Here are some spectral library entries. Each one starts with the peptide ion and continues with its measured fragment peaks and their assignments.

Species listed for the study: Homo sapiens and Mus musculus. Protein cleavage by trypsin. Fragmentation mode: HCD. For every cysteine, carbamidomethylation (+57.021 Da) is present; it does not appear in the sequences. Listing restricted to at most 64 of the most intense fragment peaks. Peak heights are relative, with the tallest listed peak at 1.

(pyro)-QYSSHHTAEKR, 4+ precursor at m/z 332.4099
102.056;0.066 (Imm-E)
107.049;0.046
110.072;0.500 (Imm-H)
115.087;0.029
116.071;0.030
119.049;0.040
122.081;0.032
129.066;0.067
129.103;0.210
130.086;0.045
134.081;0.134
136.076;1.000 (Imm-Y)
143.598;0.028 (y2-NH3^2)
145.097;0.031
147.077;0.112 (internal SS-CO)
147.113;0.055
153.066;0.062
154.086;0.039
173.129;0.051
174.992;0.036
175.072;0.051 (internal SS)
175.119;0.250 (y1)
176.989;0.062
195.089;0.052
202.086;0.097
203.103;0.031
213.790;0.031
223.106;0.028
225.098;0.129 (internal SH)
239.114;0.029 (internal HT)
247.108;0.564 (a2)
252.150;0.036 (y4^2)
258.098;0.033
261.638;0.048
275.128;0.080 (internal HH)
287.487;0.033
288.028;0.041
293.492;0.092 (y7^3)
302.145;0.030
302.673;0.053 (y5^2)
303.213;0.235 (y2)
310.836;0.036
312.130;0.039 (internal SSH)
316.499;0.069
322.502;0.100 (y8^3)
344.145;0.032
345.509;0.094
349.181;0.031
351.512;0.124 (y9^3)
362.151;0.030
362.199;0.138 (y6-H2O^2)
371.204;0.124 (y6^2)
376.195;0.094
421.193;0.031
430.727;0.056 (y7-H2O^2)
432.258;0.160 (y3)
439.733;0.116 (y7^2)
449.192;0.029 (internal SSHH)
483.246;0.054 (y8^2)
503.294;0.131 (y4)
526.765;0.038 (y9^2)
568.295;0.043
604.341;0.163 (y5)
741.401;0.106 (y6)
ID confidence: 99%

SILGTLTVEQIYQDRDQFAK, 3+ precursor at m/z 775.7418
120.081;0.037 (Imm-F)
128.107;0.036
129.103;0.054 (y1-H2O)
130.086;0.043 (y1-NH3)
147.113;0.074 (y1)
171.113;0.034 (internal LG)
173.129;1.000 (a2)
187.144;0.046 (internal TL-CO)
197.129;0.017 (internal TL-H2O)
201.124;0.466 (b2)
215.139;0.032 (internal TL)
218.150;0.070 (y2)
226.155;0.029
254.150;0.085 (internal LGT-H2O)
258.108;0.025 (internal EQ)
269.186;0.020
272.161;0.079 (internal LGT)
296.196;0.036 (b3-H2O)
298.175;0.024
314.209;0.045 (b3)
339.238;0.036
355.198;0.048
357.176;0.023 (internal VEQ)
365.219;0.045 (y3)
367.233;0.018
373.208;0.030 (internal GTLT)
436.256;0.058
454.265;0.061 (b5-H2O)
458.223;0.019 (internal TVEQ)
468.282;0.025
472.275;0.017 (b5)
476.253;0.022 (y4-NH3)
493.278;0.045 (y4)
549.342;0.026
567.354;0.024 (b6-H2O)
585.783;0.018 (y9^2)
706.356;0.030 (y11^2)
762.366;0.018 (y12-NH3^2)
764.403;0.061 (y6)
770.874;0.076 (y12^2)
820.413;0.068 (y13^2)
820.911;0.076 (y13^2 M+1)
862.415;0.027 (y7-NH3)
870.934;0.167 (y14^2)
879.433;0.042 (y7)
918.964;0.018 (y15-NH3^2)
927.473;0.068 (y15^2)
977.999;0.032 (y16^2)
978.505;0.043 (y16^2 M+1)
997.507;0.040 (y17-H2O^2)
1006.510;0.117 (y17^2)
1054.055;0.029 (y18-H2O^2)
1054.547;0.047 (b18^2)
1063.053;0.096 (y18^2)
1153.525;0.024 (y9-NH3)
1170.557;0.170 (y9)
1283.643;0.063 (y10)
1394.668;0.041 (y11-NH3)
1411.698;0.054 (y11)
1522.701;0.018
1523.717;0.026 (y12-NH3)
1540.742;0.089 (y12)
1639.798;0.030 (y13)
1740.843;0.021
ID confidence: 99%

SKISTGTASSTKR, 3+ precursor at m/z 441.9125
101.072;0.121
110.072;0.277
112.087;0.072 (Imm-R-NH3)
115.051;0.193
116.071;0.078
127.050;0.065
129.066;0.104
129.103;1.000
131.082;0.116
136.076;0.153
141.066;0.074
143.082;0.075
159.076;0.079
161.092;0.080
169.061;0.062
175.119;0.314 (y1)
186.088;0.159
193.098;0.062
212.619;0.076
216.135;0.183 (b2)
225.098;0.123
226.616;0.068
243.110;0.066
289.162;0.147
305.133;0.083
318.793;0.062
325.809;0.081
329.191;0.084
335.145;0.061
353.157;0.176
395.214;0.064 (y8-H2O^2)
416.225;0.166
424.225;0.071
452.226;0.293 (b10-NH3^2)
454.746;0.094 (y9^2)
456.742;0.183
471.257;0.116
485.253;0.289
491.298;0.101 (y4)
497.303;0.065
498.258;0.151 (y10^2)
499.767;0.130
503.259;0.424
509.247;0.322
513.764;0.247
526.276;0.086
526.943;0.076
528.276;0.127
532.821;0.079
539.252;0.094
542.274;0.104
556.785;0.088
566.268;0.195
570.788;0.069
578.327;0.249 (y5)
581.352;0.066
623.291;0.128
631.325;0.082
649.365;0.167 (y6)
680.319;0.065
688.339;0.159
807.434;0.128 (y8)
908.479;0.063 (y9)
995.503;0.069 (y10)
ID confidence: 99%

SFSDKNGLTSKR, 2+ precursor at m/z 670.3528
120.081;0.109 (Imm-F)
129.055;0.029
129.103;0.523
131.071;0.088
149.081;0.102
162.092;0.027
175.119;0.382 (y1)
203.067;0.027 (internal SD)
205.107;0.036
207.113;1.000 (a2)
216.134;0.024 (internal SK)
223.118;0.046
226.119;0.112
233.165;0.030
234.146;0.034
235.108;0.430 (b2)
241.128;0.019
244.129;0.109 (internal DK)
261.159;0.027
295.140;0.021
303.215;0.044 (y2)
304.129;0.037 (b3-H2O)
305.181;0.026
313.151;0.071 (internal SDK-H2O)
322.140;0.065 (b3)
331.160;0.060 (internal SDK)
348.192;0.022
388.225;0.020 (y7^2)
390.247;0.091 (y3)
392.213;0.067
419.158;0.036 (b4-H2O)
437.168;0.054 (b4)
443.760;0.060 (y8-NH3^2)
445.208;0.023 (internal SDKN)
452.273;0.223 (y8^2)
491.295;0.174 (y4)
501.272;0.032 (y9-NH3^2)
509.786;0.105 (y9^2)
535.784;0.047
544.298;0.044 (y10-H2O^2)
544.792;0.124 (y10-NH3^2)
553.303;0.366 (y10^2)
565.260;0.025 (b5)
604.379;0.069 (y5)
618.328;0.033 (y11-NH3^2)
626.836;0.115 (y11^2)
652.368;0.299
652.832;0.050
661.409;0.412
661.843;0.252 (p-NH3^2)
662.331;0.075
662.394;0.085
679.306;0.069 (b6)
736.325;0.020 (b7)
758.419;0.110 (y7-NH3)
775.443;0.703 (y7)
886.512;0.032 (y8-NH3)
903.539;0.256 (y8)
1001.539;0.029 (y9-NH3)
1018.566;0.153 (y9)
1087.584;0.036 (y10-H2O)
1088.575;0.070 (y10-NH3)
1105.597;0.367 (y10)
1165.592;0.034 (b11)
ID confidence: 99%

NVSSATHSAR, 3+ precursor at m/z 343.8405
101.024;0.241
102.056;0.064
110.072;1.000 (Imm-H)
112.088;0.091 (Imm-R-NH3)
119.034;0.080
120.081;0.131
127.087;0.310
129.066;0.071
129.102;0.771
130.087;0.222
131.082;0.068 (internal SA-CO)
136.076;0.108
141.091;0.074
141.103;0.268
147.077;0.175 (internal SS-CO)
147.113;0.230
152.071;0.063
154.086;0.131
155.093;0.061
157.061;0.111 (internal SS-H2O)
158.093;0.085 (y1-NH3)
159.077;0.072 (internal SA)
167.093;0.077
169.097;0.261
175.072;0.135 (internal SS)
175.119;0.333 (y1)
185.165;0.261
186.124;0.824 (a2)
197.128;0.108
203.972;0.058
212.468;0.087
213.160;0.104
214.119;0.070 (b2)
226.622;0.068 (y4-H2O^2)
228.098;0.133
235.627;0.387 (y4^2)
239.113;0.088 (internal TH)
244.003;0.489
244.165;0.139
246.157;0.086 (y2)
250.145;0.038
277.146;0.094 (y5-H2O^2)
286.150;0.286 (y5^2)
298.050;0.066
309.155;0.090
312.642;0.129
321.670;0.237 (y6^2)
326.487;0.068
329.193;0.070
332.491;0.105
333.189;0.545 (y3)
334.197;0.100
356.180;0.081 (y7-H2O^2)
361.026;0.532
365.186;0.237 (y7^2)
380.182;0.126
394.182;0.073
399.696;0.070 (y8-H2O^2)
408.701;0.232 (y8^2)
426.222;0.083
455.301;0.038
470.249;0.411 (y4)
571.296;0.321 (y5)
642.332;0.204 (y6)
ID confidence: 99%